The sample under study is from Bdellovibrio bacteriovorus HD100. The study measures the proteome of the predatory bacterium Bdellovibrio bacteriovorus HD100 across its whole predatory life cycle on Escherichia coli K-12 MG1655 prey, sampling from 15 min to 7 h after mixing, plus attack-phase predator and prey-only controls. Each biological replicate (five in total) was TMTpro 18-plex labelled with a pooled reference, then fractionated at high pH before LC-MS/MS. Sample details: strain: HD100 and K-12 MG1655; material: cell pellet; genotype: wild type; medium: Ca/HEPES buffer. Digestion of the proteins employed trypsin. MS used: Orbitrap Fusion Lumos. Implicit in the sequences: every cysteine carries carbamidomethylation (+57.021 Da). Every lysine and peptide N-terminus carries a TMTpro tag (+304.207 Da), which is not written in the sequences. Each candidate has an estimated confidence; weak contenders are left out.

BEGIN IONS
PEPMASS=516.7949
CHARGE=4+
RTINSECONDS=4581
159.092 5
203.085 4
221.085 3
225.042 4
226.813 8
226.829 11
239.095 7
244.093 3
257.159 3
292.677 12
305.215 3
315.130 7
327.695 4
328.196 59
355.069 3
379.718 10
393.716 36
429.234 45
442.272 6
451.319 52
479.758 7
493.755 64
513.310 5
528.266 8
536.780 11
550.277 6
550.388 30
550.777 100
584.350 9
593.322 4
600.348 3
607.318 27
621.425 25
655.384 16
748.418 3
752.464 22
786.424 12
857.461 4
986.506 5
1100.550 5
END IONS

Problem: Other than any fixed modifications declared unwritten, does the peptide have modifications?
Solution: Modifications to report: none.

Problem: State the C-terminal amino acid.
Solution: K (lysine).

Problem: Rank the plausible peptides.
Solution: HAAAMAENIVMAVK (confidence 99%)

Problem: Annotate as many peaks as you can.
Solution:
ion	m/z
y1+	451.319
y2+	550.388
y3+	621.425
y4+	752.464
b1+	442.272
b2+	513.310
b2++	257.159
b3+	584.350
b3++	292.677
b4+	655.384
b4++	328.196
b5+	786.424
b5++	393.716
b6+	857.461
b6++	429.234
b7+	986.506
b7++	493.755
b8+	1100.550
b8++	550.777
b9++	607.318
int AM	203.085
int EN	244.093
int AEN	315.130
whole tag	305.215

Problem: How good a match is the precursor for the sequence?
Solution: The expected m/z is 516.7952, making the error -0.6 ppm.